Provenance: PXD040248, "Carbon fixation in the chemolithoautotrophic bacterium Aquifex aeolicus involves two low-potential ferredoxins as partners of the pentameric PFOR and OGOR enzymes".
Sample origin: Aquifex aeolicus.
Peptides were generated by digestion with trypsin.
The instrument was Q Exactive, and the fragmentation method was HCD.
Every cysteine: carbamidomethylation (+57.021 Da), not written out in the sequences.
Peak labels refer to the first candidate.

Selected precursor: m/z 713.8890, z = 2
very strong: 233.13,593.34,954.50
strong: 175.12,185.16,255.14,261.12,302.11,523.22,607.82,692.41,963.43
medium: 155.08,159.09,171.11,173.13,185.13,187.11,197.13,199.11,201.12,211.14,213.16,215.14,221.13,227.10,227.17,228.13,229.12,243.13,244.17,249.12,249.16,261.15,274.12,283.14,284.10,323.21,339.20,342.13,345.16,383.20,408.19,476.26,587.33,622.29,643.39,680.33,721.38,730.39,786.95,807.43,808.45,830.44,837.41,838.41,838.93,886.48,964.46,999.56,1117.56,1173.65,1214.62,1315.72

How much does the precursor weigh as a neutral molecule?
Take the m/z, subtract 1.00728, multiply what remains by 2, and you get 1425.763 Da.

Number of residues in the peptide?
Residues: 12.

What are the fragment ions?
593.34 = y5; 954.50 = y8; 185.16 = a2; 255.14 = y2; 523.22 = int(PYFD); 692.41 = y6; 607.82 = y10^2; 1117.56 = y9; 807.43 = y7; 339.20 = int(PLQ); 622.29 = int(PYFDV); 213.16 = b2; 408.19 = int(PYF); 1214.62 = y10; 476.26 = int(PLQH); 383.20 = y3

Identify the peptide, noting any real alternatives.
VLPYFDVPLQHV (99%)

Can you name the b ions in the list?
b2.

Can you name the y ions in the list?
y2, y3, y5, y6, y7, y8, y9 and y10.